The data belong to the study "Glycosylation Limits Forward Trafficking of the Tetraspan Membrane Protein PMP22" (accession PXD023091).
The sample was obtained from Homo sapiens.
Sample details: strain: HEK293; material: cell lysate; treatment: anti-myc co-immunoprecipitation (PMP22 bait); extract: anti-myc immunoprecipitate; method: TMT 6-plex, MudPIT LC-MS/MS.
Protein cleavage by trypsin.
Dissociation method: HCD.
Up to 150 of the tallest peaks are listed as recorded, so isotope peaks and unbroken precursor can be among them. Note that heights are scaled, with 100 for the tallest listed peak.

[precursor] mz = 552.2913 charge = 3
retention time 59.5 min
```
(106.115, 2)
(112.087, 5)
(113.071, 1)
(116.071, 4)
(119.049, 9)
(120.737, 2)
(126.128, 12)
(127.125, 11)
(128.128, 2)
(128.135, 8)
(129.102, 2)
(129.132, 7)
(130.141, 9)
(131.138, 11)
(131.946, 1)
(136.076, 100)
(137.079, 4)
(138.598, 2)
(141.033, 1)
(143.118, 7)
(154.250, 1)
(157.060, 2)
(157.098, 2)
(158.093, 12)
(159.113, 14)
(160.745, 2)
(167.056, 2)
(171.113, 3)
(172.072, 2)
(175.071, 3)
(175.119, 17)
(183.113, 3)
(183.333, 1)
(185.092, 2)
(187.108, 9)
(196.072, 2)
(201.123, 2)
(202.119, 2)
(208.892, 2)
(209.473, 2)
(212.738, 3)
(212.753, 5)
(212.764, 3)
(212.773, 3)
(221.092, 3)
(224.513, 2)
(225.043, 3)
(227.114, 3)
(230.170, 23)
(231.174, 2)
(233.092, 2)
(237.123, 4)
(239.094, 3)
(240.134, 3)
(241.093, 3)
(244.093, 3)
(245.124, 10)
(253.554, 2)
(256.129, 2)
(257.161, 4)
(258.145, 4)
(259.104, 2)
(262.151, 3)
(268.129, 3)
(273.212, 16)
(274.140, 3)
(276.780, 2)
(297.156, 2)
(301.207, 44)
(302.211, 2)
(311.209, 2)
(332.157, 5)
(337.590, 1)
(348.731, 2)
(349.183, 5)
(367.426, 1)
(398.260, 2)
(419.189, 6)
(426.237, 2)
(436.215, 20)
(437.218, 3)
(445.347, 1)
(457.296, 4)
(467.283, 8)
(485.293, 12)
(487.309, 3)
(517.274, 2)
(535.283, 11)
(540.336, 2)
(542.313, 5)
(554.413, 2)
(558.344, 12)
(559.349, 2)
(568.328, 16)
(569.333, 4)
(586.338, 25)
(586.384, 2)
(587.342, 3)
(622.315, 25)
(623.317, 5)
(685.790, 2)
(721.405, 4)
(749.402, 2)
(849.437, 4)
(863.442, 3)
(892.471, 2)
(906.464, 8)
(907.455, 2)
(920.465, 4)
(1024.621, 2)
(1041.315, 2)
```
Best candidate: (+229.16)-APSTYGGGLSVSSSR
Confidence: very high, 99%
Could also be: none
PTMs: a TMT 6/10/11-plex tag on the N-terminus; Theoretical neutral mass: 1653.8525 Da; Mass error: -0.3 ppm; Backbone bonds with an ion: 14 of 14; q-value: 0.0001; Protein: Keratin, type I cytoskeletal 14 (KRT14, P02533)
Ion assignments: 112.087 -> immonium R-17; 126.128 -> reporter ion; 127.125 -> reporter ion; 128.128 -> reporter ion; 128.135 -> reporter ion; 129.132 -> reporter ion; 130.141 -> reporter ion; 131.138 -> reporter ion; 136.076 -> immonium Y; 137.079 -> immonium Y isotope; 143.118 -> GL-28 internal; 157.060 -> SS-18 internal; 157.098 -> PS-28 internal; 158.093 -> y1-17; 159.113 -> SV-28 internal; 171.113 -> GL internal; 172.072 -> GGG internal; 175.071 -> SS internal; 175.119 -> y1; 183.113 -> LS-18 internal; 185.092 -> PS internal; 187.108 -> SV internal; 201.123 -> LS internal; 221.092 -> YG internal; 230.170 -> whole tag; 231.174 -> whole tag isotope; 240.134 -> GLS-18 internal; 245.124 -> y2-17; 256.129 -> SVS-18 internal; 258.145 -> GLS internal; 262.151 -> y2; 273.212 -> a1; 274.140 -> SVS internal; 301.207 -> b1; 302.211 -> b1 isotope; 332.157 -> y3-17; 349.183 -> y3; 398.260 -> b2; 419.189 -> y4-17; 436.215 -> y4; 437.218 -> y4 isotope; 457.296 -> a3; 467.283 -> b3-18; 485.293 -> b3; 517.274 -> y5-18; 535.283 -> y5; 558.344 -> a4; 559.349 -> a4 isotope; 568.328 -> b4-18; 569.333 -> b4-18 isotope; 586.338 -> b4; 587.342 -> b4 isotope; 622.315 -> y6; 623.317 -> y6 isotope; 721.405 -> a5; 749.402 -> b5; 849.437 -> y9; 863.442 -> b7; 892.471 -> a8; 906.464 -> y10; 920.465 -> b8